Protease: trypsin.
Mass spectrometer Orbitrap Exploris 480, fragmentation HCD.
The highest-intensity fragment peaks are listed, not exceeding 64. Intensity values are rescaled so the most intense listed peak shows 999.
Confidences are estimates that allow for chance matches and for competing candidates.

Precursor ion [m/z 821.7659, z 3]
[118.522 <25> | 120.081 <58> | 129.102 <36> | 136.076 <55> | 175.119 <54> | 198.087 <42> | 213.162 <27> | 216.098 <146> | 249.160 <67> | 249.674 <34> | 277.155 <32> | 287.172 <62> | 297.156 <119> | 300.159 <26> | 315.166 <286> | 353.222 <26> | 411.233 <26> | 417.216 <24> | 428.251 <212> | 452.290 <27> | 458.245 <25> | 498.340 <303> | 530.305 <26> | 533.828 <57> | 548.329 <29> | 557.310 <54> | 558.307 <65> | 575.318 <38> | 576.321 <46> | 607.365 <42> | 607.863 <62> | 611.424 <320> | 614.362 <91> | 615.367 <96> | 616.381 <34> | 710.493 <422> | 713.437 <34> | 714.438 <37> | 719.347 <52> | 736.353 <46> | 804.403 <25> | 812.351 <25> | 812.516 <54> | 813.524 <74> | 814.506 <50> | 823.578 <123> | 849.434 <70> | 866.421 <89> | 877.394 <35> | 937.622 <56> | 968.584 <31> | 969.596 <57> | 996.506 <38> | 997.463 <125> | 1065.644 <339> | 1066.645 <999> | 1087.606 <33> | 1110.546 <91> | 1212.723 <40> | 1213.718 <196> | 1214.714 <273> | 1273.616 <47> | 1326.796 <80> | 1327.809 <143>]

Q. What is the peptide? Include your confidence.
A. IYTKDDIFGEDDNNLVLPIIR (prob. 0.99)

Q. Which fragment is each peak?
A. [(175.119, "y1"), (498.340, "y4"), (249.674, "y4^2"), (611.424, "y5"), (710.493, "y6"), (823.578, "y7"), (937.622, "y8"), (277.155, "b2"), (736.353, "b6"), (849.434, "b7"), (996.506, "b8"), (877.394, "b15^2"), (812.351, "b14-NH3^2"), (249.160, "a2"), (120.081, "imm F"), (136.076, "imm Y")]
Looks chimeric with: NTVLFPGVVVPITAGR, 2+, precursor 820.48. Ions: b2 216.098, b3 315.166, b4 428.251, b5 575.318, y6 614.362, y10 968.584, y11 1065.644